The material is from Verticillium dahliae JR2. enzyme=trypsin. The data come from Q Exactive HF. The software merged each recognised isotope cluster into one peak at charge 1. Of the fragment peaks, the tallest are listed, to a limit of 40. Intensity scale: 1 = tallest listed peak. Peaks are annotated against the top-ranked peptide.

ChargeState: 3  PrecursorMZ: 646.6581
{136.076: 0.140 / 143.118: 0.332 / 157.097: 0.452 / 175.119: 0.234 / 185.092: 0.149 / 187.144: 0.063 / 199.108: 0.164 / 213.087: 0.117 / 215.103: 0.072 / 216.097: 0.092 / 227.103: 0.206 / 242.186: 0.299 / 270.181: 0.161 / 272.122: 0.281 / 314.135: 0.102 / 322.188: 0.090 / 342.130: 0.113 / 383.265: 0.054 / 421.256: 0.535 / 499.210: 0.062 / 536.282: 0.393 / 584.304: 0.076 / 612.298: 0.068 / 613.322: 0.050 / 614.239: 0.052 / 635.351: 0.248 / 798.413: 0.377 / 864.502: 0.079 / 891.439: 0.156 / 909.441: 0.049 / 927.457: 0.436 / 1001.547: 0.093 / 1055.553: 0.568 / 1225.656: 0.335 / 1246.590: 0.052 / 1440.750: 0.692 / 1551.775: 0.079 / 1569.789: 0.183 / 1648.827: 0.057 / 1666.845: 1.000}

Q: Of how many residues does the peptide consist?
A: Residue count: 17.

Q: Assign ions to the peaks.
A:
y1 +R 175.12
y2 +F 322.19
y3 +V 421.26
y4 +D 536.28
y5 +V 635.35
y6 +Y 798.41
y7 +E 927.46
y8 +K 1055.55
y10 +GI 1225.66
y12 +SQ 1440.75
y13 +E 1569.79
y14 +P 1666.85
y15^2+ +D 891.44
b2 +GV 157.10
b3 +D 272.12
y7-18 909.44
y13-18 1551.78
y14-18 1648.83
internal DP-28 185.09
internal PE-28 199.11
internal DP 213.09
internal VD 215.10
internal SQ 216.10
internal PE 227.10
internal IK 242.19
internal PES 314.14
internal DPE 342.13
internal PESQGI 612.30
imm Y 136.08

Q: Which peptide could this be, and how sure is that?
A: GVDPESQGIKEYVDVFR
Conf.: 0.99

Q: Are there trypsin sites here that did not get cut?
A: 1 altogether: after K10.

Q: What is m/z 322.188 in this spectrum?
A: Ion y2 is the peak at m/z 322.188: the last 2 residues (FR), charge 1+.

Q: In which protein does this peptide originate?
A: Aspartate--tRNA ligase, cytoplasmic (BJF96_g3800, A0A2J8C7E0), residues 533 to 549.

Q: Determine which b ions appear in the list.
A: b2 and b3.